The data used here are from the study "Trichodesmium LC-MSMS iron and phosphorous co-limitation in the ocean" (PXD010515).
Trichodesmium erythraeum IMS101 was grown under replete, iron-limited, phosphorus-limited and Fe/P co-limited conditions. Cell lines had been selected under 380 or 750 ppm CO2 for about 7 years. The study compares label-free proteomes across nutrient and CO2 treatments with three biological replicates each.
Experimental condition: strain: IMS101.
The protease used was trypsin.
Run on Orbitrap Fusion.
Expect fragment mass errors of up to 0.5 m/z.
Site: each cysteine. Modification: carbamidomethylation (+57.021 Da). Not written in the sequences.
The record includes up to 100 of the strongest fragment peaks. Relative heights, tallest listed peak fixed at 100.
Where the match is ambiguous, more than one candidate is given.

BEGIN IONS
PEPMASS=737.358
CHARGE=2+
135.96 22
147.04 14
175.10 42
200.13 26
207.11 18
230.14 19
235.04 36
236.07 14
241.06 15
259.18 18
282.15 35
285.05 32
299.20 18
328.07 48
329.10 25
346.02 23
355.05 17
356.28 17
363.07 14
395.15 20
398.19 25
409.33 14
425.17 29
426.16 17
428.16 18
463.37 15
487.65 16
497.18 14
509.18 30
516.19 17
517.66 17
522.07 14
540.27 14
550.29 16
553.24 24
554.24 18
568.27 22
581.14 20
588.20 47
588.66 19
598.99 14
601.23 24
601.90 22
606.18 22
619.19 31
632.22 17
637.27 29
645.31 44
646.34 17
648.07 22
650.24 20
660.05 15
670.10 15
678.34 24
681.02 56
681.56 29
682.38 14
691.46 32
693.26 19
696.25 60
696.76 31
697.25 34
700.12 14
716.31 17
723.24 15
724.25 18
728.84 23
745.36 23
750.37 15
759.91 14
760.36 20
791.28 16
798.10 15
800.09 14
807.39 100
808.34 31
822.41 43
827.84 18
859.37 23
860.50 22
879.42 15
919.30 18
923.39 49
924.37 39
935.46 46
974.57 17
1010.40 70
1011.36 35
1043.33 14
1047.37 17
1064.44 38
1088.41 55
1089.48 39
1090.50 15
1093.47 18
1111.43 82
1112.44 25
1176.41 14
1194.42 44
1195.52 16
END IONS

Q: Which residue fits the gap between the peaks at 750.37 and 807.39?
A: The peaks are 57.02 apart, matching glycine (G) with residue mass 57.02.

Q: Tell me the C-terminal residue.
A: Arginine [R].

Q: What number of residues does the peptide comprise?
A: 13 amino acid residues.

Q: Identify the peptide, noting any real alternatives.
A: (-17.03)-QVAQEQGLQNGYR [very strong]

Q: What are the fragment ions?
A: 807.39 y7, 935.46 y8, 175.10 y1, 1064.44 y9, 282.15 b3, 619.19 y5-18, 808.34 y7 M+1, 509.18 y4, 637.27 y5, 135.96 immonium Y, 395.15 y3, 650.24 b6-17, 724.25 b7, 750.37 y6

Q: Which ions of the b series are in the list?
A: b3 and b7.

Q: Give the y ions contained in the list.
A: y1, y3, y4, y5, y6, y7, y8 and y9.